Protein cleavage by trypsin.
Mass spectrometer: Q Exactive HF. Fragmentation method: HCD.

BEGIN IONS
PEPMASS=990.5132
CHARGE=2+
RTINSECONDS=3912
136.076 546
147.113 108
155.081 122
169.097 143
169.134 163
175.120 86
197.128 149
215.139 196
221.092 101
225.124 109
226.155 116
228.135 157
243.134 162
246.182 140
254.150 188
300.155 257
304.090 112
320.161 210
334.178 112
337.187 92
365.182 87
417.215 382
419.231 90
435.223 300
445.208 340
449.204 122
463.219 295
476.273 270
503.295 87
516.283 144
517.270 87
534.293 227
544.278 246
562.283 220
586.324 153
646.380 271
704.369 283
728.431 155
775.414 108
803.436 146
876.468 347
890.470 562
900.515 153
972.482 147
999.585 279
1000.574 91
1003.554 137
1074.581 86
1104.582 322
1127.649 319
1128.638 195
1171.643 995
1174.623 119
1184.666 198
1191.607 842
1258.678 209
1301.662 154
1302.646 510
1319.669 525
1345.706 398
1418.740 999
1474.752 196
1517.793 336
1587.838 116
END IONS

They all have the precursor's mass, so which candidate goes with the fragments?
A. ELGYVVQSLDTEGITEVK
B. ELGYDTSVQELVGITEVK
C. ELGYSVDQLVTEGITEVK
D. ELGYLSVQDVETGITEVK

Best fit: A

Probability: 99%
Peak assignments: 1418.740: y13, 1191.607: y11, 136.076: immonium Y, 1319.669: y12, 1302.646: y12-NH3, 876.468: y8, 445.208: b4-H2O, 1517.793: y14, 1104.582: y10, 435.223: a4, 463.219: b4, 646.380: y6, 476.273: y4, 300.155: b3, 544.278: b5-H2O, 534.293: a5, 562.283: b5, 320.161: int(GYV), 215.139: a2, 243.134: b2, 228.135: int(VQ), 1301.662: y12-H2O, 246.182: y2, 334.178: int(LGY), 225.124: b2-H2O, 775.414: y7, 147.113: y1, 221.092: int(GY), 419.231: int(GYVV)
Likely co-fragmented peptide: KATVTGAVTAVQGPVLESSPAISVSNSLAGR (3+), giving 175.120: y1, 503.295: y5, 704.369: y7, 728.431: b8, 803.436: y8, 890.470: y9, 900.515: b10, 999.585: b11, 1003.554: y10, 1127.649: b12, 1171.643: y12, 1184.666: b13, 1258.678: y13, 1345.706: y14, 1474.752: y15, 1587.838: y16